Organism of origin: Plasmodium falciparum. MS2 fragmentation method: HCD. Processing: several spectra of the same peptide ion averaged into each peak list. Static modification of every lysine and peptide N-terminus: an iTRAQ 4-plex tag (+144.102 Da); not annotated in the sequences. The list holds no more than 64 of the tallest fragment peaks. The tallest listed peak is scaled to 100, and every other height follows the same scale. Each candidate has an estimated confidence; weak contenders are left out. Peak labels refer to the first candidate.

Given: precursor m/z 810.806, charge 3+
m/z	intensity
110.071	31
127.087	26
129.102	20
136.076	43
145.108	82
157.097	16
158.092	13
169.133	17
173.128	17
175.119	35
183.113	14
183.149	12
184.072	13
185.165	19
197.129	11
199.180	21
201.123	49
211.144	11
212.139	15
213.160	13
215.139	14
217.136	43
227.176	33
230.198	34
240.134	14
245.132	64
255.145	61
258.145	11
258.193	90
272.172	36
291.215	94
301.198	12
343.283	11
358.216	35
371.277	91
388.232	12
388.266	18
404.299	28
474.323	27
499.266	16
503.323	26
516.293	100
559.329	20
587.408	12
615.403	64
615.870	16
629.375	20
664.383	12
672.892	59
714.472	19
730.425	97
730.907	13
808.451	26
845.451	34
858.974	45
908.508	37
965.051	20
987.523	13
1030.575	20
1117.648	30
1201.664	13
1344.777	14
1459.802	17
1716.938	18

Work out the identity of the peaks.
175.119 (y(1) +R) | 272.172 (y(2) +P) | 516.293 (y(4) +PF) | 629.375 (y(5) +I) | 730.425 (y(6) +T) | 845.451 (y(7) +D) | 1117.648 (y(8) +K) | 559.329 (y(8)²⁺) | 615.870 (y(9)²⁺ +I) | 1344.777 (y(10) +N) | 672.892 (y(10)²⁺) | 1459.802 (y(11) +D) | 808.451 (y(13)²⁺ +GV) | 1716.938 (y(14) +T) | 858.974 (y(14)²⁺) | 908.508 (y(15)²⁺ +V) | 965.051 (y(16)²⁺ +L) | 1030.575 (y(17)²⁺ +M) | 258.193 (b(1) +L) | 371.277 (b(2) +I) | 615.403 (b(4) +ML) | 714.472 (b(5) +V) | 158.092 (y(1)-NH3) | 255.145 (y(2)-NH3) | 499.266 (y(4)-NH3) | 664.383 (y(10)-NH3²⁺) | 230.198 (a(1)) | 343.283 (a(2)) | 474.323 (a(3)) | 587.408 (a(4)) | 129.102 (int. GV-CO) | 157.097 (int. GV) | 173.128 (int. VT-CO) | 183.113 (int. VT-H2O) | 183.149 (int. IP-CO) | 185.165 (int. LV-CO) | 197.129 (int. TI-H2O) | 201.123 (int. VT) | 211.144 (int. IP) | 213.160 (int. LV) | 215.139 (int. TI) | 217.136 (int. IM-CO) | 240.134 (int. VTG-H2O) | 245.132 (int. IM) | 258.145 (int. VTG) | 358.216 (int. IML) | 388.232 (int. KD) | 145.108 (intact tag)

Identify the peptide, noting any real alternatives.
LIMLVTGVDNIKDTIPFPR
How sure: confident, 99%

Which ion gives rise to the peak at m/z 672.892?
At m/z 672.892: y(10)²⁺, corresponding to the last 10 residues (NIKDTIPFPR), charge 2+.